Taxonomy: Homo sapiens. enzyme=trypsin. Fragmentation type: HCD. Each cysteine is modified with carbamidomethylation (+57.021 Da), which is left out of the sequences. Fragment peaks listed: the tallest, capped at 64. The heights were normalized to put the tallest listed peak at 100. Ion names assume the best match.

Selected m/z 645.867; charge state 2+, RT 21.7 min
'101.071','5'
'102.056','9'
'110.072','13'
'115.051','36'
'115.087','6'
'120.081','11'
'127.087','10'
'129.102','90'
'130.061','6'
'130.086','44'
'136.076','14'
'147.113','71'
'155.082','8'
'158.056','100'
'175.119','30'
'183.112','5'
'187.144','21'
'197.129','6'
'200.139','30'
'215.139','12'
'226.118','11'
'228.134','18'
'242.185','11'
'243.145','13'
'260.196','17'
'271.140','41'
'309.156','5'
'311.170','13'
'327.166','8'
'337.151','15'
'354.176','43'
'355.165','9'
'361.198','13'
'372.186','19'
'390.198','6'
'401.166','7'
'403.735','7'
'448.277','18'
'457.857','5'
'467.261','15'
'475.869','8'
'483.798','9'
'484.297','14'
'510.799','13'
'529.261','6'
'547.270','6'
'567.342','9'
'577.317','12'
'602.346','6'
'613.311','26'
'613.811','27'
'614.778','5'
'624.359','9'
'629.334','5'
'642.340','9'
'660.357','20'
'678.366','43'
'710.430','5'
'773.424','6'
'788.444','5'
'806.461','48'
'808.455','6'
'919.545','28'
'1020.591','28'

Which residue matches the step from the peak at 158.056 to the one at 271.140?
Gap: 113.084 | Match: leucine or isoleucine (L/I) | Residue mass: 113.084

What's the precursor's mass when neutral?
Subtract 1.00728 from the m/z and multiply the result by 2: 1289.719 Da.

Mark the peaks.
102.06 = imm. E, 129.10 = y1-18, 130.06 = a1, 130.09 = y1-17, 147.11 = y1, 158.06 = b1, 187.14 = int(LT-28), 197.13 = int(LT-18), 215.14 = int(LT), 242.19 = y2-18, 243.15 = a2, 260.20 = y2, 271.14 = b2, 354.18 = b3-18, 355.17 = b3-17, 372.19 = b3, 403.74 = y7(2+), 448.28 = y4, 467.26 = b4-18, 510.80 = y9(2+), 567.34 = y10(2+), 577.32 = y5, 660.36 = y6-18, 678.37 = y6, 788.44 = y7-18, 806.46 = y7, 919.55 = y8, 1020.59 = y9

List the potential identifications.
#1 (carb)-NLTIKTESTLK (firm, 99%)

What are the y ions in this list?
y1, y2, y4, y5, y6, y7, y8, y9 and y10.

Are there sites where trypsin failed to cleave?
Count: 1. Location: after K5.